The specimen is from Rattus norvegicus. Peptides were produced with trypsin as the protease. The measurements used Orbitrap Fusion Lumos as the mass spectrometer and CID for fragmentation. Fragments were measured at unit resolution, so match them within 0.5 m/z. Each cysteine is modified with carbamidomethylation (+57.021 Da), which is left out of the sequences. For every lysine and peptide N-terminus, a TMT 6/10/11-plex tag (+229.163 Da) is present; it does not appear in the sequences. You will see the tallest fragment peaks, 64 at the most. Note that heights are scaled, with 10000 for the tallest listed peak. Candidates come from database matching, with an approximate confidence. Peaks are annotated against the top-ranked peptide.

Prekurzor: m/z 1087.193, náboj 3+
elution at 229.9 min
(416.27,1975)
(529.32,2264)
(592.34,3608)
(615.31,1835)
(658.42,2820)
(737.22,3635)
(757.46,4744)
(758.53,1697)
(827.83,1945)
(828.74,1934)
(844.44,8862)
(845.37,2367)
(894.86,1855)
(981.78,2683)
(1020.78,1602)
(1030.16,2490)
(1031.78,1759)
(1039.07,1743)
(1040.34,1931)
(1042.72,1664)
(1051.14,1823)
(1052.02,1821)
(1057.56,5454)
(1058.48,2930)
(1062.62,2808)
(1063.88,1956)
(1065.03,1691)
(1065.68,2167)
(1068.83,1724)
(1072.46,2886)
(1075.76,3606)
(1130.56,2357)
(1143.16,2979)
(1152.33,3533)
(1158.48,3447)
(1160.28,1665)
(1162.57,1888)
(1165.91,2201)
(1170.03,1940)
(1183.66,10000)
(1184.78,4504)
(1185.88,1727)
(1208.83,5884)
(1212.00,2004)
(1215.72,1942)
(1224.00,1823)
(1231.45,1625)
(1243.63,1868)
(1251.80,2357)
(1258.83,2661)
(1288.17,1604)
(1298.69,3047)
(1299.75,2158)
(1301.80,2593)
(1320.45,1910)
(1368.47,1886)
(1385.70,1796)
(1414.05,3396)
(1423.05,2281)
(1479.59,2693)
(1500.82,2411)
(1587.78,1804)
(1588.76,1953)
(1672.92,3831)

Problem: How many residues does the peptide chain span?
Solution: It contains 28 residues.

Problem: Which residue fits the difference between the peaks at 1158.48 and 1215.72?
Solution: The gap amounts to 57.24; the matching residue is glycine (G) at residue mass 57.02.

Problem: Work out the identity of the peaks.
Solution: y3 416.27 | y4 529.32 | y9 2+ 592.34 | b4 615.31 | y5 658.42 | b6 757.46 | b6 13C 758.53 | y6 844.44 | y6 13C 845.37 | y15 2+ 894.86 | b18 2+ 981.78 | b19-H2O 2+ 1030.16 | b19 2+ 1039.07 | y18-H2O 2+ 1042.72 | b9 1057.56 | b9 13C 1058.48 | a10 1130.56 | b21-H2O 2+ 1143.16 | b21 2+ 1152.33 | b10 1158.48 | y9 1183.66 | y9 13C 1184.78 | b22 2+ 1208.83 | b11 1215.72 | y21 2+ 1224.00 | y10 1298.69 | y10 13C 1299.75 | b23 2+ 1301.80 | y11 1385.70 | y12 1500.82 | y13 1587.78 | y13 13C 1588.76 | b15 1672.92

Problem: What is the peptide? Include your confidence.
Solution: QAGEAAGGWTGQESLSDSDPEIWELLQR
Match confidence: very strong
Competing matches: -